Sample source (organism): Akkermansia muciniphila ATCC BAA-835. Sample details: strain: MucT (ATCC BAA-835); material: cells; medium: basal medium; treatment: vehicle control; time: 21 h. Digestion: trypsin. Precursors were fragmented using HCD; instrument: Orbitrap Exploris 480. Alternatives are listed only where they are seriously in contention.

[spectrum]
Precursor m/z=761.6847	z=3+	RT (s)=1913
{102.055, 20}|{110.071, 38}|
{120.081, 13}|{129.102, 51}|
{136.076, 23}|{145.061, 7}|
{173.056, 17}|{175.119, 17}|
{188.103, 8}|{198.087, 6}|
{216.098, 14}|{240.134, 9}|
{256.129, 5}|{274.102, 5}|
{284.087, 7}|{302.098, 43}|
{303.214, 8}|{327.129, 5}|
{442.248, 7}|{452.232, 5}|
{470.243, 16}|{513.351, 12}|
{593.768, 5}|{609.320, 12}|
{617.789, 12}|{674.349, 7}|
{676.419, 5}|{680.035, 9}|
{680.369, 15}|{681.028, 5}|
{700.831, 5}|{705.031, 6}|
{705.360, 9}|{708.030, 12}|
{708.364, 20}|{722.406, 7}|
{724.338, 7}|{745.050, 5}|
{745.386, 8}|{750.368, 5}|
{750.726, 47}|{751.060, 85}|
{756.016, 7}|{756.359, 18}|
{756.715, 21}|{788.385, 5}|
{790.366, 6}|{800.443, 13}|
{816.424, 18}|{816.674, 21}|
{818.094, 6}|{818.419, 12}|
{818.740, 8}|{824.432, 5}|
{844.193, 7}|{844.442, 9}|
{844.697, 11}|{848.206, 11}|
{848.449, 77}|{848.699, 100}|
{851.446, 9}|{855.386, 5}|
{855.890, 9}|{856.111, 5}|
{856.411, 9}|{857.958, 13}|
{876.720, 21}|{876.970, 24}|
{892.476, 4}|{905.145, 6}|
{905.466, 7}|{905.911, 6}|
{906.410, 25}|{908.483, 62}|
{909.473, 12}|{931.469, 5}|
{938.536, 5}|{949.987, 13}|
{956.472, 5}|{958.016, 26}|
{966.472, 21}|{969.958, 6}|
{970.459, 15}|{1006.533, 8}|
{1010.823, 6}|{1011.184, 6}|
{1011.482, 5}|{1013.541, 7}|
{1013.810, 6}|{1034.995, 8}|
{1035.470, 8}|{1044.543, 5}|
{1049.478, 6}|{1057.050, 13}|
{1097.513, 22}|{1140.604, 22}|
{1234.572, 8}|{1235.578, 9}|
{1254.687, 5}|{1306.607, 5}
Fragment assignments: 102.055 immonium E; 110.071 immonium H; 120.081 immonium F; 175.119 y1+; 188.103 a2+; 198.087 b2-H2O+; 216.098 b2+; 327.129 b3-H2O+; 593.768 b11++; 609.320 y5+; 617.789 y10++; 722.406 y6+; 724.338 y13++; 756.016 precursor-NH3+++; 851.446 y7+; 855.386 y15++; 855.890 y15++ M+1; 905.911 y16++; 966.472 y8+; 969.958 y17++; 1049.478 b10+; 1097.513 y9+; 1234.572 y10+; 1235.578 y10+ M+1
Match: NTEKTMMAAAHMDEIGFMVR
Estimated probability: 99%
Modifications: none
Molecular formula: C95H155N27O30S4
Error: +0.3 ppm
Bonds covered: 12 of 19
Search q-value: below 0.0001
From protein: Peptidase M42 family protein (Amuc_0867, B2UQG5)
Location: 53-72